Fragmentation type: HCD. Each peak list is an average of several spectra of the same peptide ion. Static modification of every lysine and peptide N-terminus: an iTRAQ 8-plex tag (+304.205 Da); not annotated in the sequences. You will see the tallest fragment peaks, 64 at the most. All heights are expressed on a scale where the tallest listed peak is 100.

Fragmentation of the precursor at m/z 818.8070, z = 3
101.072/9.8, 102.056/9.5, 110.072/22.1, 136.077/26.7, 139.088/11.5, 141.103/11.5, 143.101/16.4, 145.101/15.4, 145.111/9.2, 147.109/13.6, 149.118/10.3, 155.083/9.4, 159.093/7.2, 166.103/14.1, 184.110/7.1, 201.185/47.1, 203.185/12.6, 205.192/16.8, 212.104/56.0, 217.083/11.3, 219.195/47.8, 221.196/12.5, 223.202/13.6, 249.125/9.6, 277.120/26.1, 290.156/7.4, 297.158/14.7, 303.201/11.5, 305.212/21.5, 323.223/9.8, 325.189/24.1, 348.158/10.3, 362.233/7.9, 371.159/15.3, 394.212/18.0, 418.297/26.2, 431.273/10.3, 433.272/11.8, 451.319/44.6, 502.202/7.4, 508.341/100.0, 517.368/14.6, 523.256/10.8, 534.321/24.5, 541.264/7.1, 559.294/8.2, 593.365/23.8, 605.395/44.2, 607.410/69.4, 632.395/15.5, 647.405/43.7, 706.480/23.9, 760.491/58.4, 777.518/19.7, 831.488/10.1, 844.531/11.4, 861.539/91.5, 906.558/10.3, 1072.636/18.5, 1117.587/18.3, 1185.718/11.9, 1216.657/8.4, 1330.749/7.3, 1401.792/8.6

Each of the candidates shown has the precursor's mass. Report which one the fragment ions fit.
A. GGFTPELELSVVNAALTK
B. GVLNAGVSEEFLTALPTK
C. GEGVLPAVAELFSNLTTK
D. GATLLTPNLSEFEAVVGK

Chosen: D (GATLLTPNLSEFEAVVGK).

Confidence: very strong
What each peak is:
m/z 508.341: y2
m/z 861.539: b6
m/z 607.410: y3
m/z 760.491: b5
m/z 212.104: int(PN)
m/z 451.319: y1
m/z 647.405: b4
m/z 277.120: int(EF)
m/z 534.321: b3
m/z 325.189: int(PNL)
m/z 706.480: y4
m/z 305.212: cleaved tag
m/z 777.518: y5
m/z 1072.636: b8
m/z 1185.718: b9
m/z 433.272: b2
m/z 217.083: int(SE)
m/z 348.158: int(FEA)
m/z 906.558: y6
m/z 249.125: int(EF-CO)
m/z 102.056: E immonium
m/z 1401.792: b11
m/z 362.233: b1
m/z 184.110: int(PN-CO)
m/z 541.264: int(PNLSE)